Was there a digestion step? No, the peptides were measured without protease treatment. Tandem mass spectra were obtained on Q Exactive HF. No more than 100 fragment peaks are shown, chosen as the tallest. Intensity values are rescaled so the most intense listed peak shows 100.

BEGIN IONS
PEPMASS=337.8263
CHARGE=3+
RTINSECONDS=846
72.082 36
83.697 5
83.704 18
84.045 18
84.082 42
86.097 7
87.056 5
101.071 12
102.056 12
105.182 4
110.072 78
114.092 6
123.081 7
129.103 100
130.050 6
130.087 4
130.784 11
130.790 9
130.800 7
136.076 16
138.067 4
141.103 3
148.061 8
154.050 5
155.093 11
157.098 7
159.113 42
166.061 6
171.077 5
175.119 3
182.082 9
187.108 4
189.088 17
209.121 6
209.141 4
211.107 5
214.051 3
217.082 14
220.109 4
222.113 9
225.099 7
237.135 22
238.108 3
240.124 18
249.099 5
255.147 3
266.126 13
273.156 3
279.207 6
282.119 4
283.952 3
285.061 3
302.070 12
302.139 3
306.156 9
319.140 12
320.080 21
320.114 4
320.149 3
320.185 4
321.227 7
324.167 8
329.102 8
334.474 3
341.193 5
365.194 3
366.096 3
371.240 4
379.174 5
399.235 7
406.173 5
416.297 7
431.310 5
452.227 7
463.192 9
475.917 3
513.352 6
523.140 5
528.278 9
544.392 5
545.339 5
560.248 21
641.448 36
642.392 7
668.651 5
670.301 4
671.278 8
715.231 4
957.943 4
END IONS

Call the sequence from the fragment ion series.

Precursor neutral mass is 1010.457 Da (m/z 337.8263, charge state 3+).

y-ion series, C-terminus onward, starting at 19.018 (water plus a proton):
y1 182.082: +163.064 = Y
y2 319.140: +137.058 = H
y3 406.173: +87.033 = S
y4 463.192: +57.019 = G
y5 560.248: +97.056 = P
What remains between the final y ion and the whole peptide (MH+)? 451.22 = residues left unassigned

b fragments, read from the N-terminus, starting with one proton (1.007):
b2 187.108: +186.101 = a gap that fits S + V (order open)
b3 324.167: +137.059 = H
b4 452.227: +128.060 = Q

These steps get as far as [gap 186.101]HQPGSHY, leaving the gaps open.

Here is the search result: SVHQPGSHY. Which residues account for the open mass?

186.101: SV, 186.100 by calculation
Peptide mass: 1010.457 Da (calculated).

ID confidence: 99%
Fragment ions: 72.082 immonium V, 84.045 immonium Q-NH3, 101.071 immonium Q, 110.072 immonium H, 136.076 immonium Y, 159.113 a2+, 182.082 y1+, 187.108 b2+, 282.119 int GSH, 306.156 b3-H2O+, 319.140 y2+, 324.167 b3+, 365.194 int VHQ, 379.174 int PGSH, 406.173 y3+, 452.227 b4+, 463.192 y4+, 560.248 y5+, 670.301 y6-H2O+, 671.278 y6-NH3+